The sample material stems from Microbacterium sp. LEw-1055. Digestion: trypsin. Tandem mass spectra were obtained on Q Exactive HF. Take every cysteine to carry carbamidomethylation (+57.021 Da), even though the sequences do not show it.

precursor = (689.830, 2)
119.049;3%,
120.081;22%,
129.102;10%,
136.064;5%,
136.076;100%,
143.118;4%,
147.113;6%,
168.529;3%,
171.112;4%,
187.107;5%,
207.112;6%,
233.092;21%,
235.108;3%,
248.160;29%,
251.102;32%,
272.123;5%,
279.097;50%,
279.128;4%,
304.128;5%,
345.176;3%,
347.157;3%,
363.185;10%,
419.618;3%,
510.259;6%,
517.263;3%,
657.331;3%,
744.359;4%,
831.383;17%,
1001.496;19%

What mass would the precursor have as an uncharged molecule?
Computed: 1377.645 Da. Method: (m/z − 1.00728) × 2.

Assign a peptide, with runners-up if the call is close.
YDVGLSSFFDTK, probability 99%

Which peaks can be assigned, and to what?
120.081 immonium F | 129.102 y1-H2O | 136.076 immonium Y | 143.118 internal GL-CO | 147.113 y1 | 171.112 internal GL | 207.112 internal SF-CO | 235.108 internal SF | 248.160 y2 | 251.102 a2 | 272.123 internal DVG | 279.097 b2 | 345.176 y3-H2O | 363.185 y3 | 510.259 y4 | 657.331 y5 | 744.359 y6 | 831.383 y7 | 1001.496 y9

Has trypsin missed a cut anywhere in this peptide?
No missed sites.

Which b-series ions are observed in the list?
b2.

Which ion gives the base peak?
The ion observed at m/z 136.076 is immonium Y. It represents the immonium ion of tyrosine.

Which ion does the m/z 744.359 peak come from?
The annotation at m/z 744.359 is y6, which stands for the last 6 residues (SFFDTK), charge 1+.